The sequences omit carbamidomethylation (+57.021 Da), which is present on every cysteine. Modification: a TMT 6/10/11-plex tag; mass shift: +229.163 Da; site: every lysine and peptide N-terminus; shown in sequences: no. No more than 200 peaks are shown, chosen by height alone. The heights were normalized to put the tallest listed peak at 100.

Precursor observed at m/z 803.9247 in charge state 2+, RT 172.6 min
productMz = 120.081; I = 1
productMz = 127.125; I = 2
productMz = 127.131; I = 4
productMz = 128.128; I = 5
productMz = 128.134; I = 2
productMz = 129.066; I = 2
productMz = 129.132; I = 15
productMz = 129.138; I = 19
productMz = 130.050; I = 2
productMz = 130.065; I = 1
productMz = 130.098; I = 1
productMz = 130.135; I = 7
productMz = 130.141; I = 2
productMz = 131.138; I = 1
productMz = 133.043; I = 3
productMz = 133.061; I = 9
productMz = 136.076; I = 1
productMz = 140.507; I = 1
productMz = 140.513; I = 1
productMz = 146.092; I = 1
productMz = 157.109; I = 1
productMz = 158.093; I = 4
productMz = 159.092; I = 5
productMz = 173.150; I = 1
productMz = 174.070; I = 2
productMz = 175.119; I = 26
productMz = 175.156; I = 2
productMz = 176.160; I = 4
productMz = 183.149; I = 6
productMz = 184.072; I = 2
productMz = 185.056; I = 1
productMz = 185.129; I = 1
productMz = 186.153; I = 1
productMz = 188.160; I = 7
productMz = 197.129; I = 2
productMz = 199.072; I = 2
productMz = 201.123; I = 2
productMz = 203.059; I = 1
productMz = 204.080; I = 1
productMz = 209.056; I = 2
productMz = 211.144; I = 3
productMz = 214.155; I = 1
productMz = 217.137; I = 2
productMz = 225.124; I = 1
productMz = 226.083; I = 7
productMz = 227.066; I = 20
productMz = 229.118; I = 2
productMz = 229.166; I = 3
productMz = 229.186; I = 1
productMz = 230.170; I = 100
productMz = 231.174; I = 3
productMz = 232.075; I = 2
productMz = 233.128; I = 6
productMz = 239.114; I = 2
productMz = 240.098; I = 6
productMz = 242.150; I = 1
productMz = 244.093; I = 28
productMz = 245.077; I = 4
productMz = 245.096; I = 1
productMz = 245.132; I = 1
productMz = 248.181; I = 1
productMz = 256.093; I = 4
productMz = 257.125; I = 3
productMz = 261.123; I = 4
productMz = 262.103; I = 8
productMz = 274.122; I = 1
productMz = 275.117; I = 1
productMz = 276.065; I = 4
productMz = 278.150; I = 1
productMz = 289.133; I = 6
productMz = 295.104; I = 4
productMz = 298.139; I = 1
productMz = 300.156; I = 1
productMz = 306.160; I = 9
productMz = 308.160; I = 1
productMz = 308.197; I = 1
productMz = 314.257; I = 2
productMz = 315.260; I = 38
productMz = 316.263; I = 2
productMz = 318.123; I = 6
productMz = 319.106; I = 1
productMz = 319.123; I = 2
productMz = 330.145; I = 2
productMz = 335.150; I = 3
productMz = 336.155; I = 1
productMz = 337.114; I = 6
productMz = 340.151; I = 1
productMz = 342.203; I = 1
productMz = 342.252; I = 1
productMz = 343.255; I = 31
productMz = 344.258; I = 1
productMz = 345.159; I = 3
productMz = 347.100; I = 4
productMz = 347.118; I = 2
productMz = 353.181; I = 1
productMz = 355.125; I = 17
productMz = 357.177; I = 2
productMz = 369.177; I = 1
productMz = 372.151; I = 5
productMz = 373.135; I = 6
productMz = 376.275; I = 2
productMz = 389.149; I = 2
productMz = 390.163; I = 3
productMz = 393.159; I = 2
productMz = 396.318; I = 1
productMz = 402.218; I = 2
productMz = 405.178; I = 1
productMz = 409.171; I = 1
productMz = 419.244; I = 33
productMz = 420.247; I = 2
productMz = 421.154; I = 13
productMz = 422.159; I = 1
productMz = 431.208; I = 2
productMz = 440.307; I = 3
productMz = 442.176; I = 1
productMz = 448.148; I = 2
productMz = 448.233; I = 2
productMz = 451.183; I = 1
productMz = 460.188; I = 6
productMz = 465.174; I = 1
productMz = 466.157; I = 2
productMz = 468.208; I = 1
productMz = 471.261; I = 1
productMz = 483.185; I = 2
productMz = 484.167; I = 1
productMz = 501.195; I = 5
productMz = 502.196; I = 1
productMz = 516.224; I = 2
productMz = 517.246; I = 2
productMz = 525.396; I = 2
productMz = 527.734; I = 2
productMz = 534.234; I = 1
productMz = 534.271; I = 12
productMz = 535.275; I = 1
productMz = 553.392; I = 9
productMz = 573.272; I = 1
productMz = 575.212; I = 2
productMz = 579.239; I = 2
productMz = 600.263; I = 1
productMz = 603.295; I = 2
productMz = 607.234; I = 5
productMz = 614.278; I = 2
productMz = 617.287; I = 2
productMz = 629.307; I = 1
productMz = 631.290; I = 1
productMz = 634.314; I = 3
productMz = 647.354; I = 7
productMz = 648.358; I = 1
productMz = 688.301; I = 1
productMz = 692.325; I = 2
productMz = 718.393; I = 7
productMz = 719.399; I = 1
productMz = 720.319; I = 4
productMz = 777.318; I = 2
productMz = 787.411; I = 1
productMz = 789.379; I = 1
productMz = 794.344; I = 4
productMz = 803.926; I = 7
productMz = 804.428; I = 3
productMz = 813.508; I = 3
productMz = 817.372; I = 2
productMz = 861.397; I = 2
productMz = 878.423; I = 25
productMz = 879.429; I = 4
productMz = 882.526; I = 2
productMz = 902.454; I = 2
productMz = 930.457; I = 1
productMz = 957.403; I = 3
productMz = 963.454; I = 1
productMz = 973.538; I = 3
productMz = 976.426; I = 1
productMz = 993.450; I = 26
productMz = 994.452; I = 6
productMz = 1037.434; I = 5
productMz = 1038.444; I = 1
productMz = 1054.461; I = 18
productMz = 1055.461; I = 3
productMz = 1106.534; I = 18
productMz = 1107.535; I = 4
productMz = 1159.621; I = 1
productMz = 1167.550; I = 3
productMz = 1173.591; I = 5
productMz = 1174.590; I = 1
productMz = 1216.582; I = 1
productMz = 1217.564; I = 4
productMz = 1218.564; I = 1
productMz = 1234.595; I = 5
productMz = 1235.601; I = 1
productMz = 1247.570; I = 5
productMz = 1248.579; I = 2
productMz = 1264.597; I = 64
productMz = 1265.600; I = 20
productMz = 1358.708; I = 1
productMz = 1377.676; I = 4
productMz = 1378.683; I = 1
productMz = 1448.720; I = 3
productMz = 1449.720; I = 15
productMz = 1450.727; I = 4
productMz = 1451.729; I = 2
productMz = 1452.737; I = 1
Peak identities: 175.119 (y1), 335.150 (y2), 448.233 (y3), 634.314 (y4), 794.344 (y5), 957.403 (y6), 1054.461 (y7), 527.734 (y7++), 1167.550 (y8), 1264.597 (y9), 343.255 (b1), 440.307 (b2), 553.392 (b3), 813.508 (b5), 973.538 (b6), 1159.621 (b7), 157.109 (y1-H2O), 158.093 (y1-NH3), 318.123 (y2-NH3), 431.208 (y3-NH3), 617.287 (y4-NH3), 777.318 (y5-NH3), 1037.434 (y7-NH3), 1247.570 (y9-NH3), 315.260 (a1), 525.396 (a3), 803.926 (parent++), 308.197 (int. PLP), 421.154 (int. PYC), 471.261 (int. PLPY), 607.234 (int. PYCW), 631.290 (int. PLPYC), 720.319 (int. PYCWL), 817.372 (int. PLPYCW), 133.043 (imm(C(cam))), 136.076 (imm(Y)), 159.092 (imm(W)), 230.170 (cleaved tag), 127.125 (reporter ion), 127.131 (reporter ion), 128.128 (reporter ion), 128.134 (reporter ion), 129.132 (reporter ion), 129.138 (reporter ion), 130.135 (reporter ion), 130.141 (reporter ion), 131.138 (reporter ion), 231.174 (cleaved tag isotope), 316.263 (a1 isotope), 319.123 (y2-NH3 isotope), 336.155 (y2 isotope), 344.258 (b1 isotope), 422.159 (int. PYC isotope), 804.428 (parent++ isotope), 1038.444 (y7-NH3 isotope), 1055.461 (y7 isotope), 1248.579 (y9-NH3 isotope), 1265.600 (y9 isotope)
Possible peptides: {"IPLPYCWLCR": "near certain, 99%"}
Modified residues: only the fixed ones | Elemental formula: C72[13C]4H116N17[15N]O16S2 | Calculated mass: 1605.8363 Da | Matched intensity: 49% | Cleavages seen: 9 of 9 | From protein: Pulmonary surfactant-associated protein B (SFTPB, P07988) | Residues: 203-212 | Species: Homo sapiens | Neutral mass: 1605.835 Da | Peptide ends: one end was not made by the enzyme

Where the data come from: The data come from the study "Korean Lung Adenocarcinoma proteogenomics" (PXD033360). The sample comes from Homo sapiens. enzyme=trypsin. Instrument: Q Exactive; fragmentation: HCD.